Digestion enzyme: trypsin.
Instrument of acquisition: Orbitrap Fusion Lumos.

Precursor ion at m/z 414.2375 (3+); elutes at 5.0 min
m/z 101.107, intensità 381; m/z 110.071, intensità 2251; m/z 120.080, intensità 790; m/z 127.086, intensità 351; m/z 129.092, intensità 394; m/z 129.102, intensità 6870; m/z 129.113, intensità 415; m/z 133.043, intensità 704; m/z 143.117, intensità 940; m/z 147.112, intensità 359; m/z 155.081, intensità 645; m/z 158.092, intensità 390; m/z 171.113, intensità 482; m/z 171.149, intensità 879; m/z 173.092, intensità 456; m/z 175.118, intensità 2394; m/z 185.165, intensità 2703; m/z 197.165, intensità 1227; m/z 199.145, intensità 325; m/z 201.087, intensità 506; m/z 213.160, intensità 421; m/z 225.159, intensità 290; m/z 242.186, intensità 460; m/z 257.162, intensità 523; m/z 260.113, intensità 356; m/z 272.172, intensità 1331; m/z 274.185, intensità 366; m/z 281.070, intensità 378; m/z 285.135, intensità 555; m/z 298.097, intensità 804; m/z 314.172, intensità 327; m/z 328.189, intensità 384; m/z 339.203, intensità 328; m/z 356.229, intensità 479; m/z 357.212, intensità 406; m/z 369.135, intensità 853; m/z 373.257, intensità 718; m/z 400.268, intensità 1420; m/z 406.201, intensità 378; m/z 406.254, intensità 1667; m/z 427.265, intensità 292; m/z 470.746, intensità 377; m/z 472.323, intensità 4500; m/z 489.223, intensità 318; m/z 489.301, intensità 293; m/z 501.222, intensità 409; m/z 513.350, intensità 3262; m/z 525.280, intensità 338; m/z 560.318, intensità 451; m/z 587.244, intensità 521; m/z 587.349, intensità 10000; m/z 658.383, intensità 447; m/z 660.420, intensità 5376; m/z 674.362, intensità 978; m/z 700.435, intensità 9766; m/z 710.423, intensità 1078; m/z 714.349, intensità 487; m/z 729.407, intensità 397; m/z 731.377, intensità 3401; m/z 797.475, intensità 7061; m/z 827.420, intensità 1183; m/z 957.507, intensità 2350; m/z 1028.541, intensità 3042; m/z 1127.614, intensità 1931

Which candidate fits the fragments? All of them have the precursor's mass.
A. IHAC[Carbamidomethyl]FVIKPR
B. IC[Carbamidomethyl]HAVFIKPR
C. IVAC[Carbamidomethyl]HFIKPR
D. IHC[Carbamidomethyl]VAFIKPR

C
Matched b and y ions per candidate: 5 for A, 6 for B, 10 for C and 6 for D.

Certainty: firm, 99%
What each peak is:
ion	m/z
imm. K	101.107
imm. H	110.071
imm. F	120.080
imm. R	129.113
imm. C(cam)	133.043
y1-NH3	158.092
y1	175.118
a2	185.165
b2	213.160
y2	272.172
internal-AC[Carbamidomethyl]H	369.135
y3	400.268
y7-NH3²⁺	470.746
y4	513.350
b9-NH3²⁺	525.280
y5	660.420
y6	797.475
y7	957.507
y8	1028.541
y9	1127.614